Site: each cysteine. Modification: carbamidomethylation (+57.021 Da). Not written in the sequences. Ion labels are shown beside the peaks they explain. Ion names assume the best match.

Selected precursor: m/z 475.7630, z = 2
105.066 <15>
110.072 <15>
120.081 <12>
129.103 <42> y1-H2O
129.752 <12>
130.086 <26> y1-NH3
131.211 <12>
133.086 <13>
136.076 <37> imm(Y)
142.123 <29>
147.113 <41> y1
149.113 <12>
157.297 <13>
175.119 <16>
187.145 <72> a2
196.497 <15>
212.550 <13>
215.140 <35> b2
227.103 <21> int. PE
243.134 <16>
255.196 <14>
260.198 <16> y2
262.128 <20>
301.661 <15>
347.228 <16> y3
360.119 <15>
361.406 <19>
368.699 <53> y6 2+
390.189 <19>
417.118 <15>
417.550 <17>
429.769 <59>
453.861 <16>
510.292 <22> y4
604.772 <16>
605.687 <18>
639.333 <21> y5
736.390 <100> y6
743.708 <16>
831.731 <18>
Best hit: LTPEYSLK, 0.99
Modifications: none; Molecular formula: C44H71N9O14; Explained intensity: 52%; Source protein: Tudor staphylococcal nuclease, putative (PBANKA_0912300, A0A509ALU8); Position in protein: 887-894; Order not fixed by the main ion series: L1-T2

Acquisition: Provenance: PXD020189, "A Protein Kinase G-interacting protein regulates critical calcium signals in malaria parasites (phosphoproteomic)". Organism(s): Plasmodium berghei ANKA. The study examines how the cGMP-dependent protein kinase PKG controls calcium signals in malaria parasites through its partner protein ICM1. Phosphoproteomic analysis in Plasmodium berghei gametocytes maps a densely phosphorylated ICM1 region whose phosphorylation depends on PKG activity. Sample details: strain: ANKA. Proteins were proteolysed with trypsin. MS/MS acquired on Orbitrap Fusion Lumos.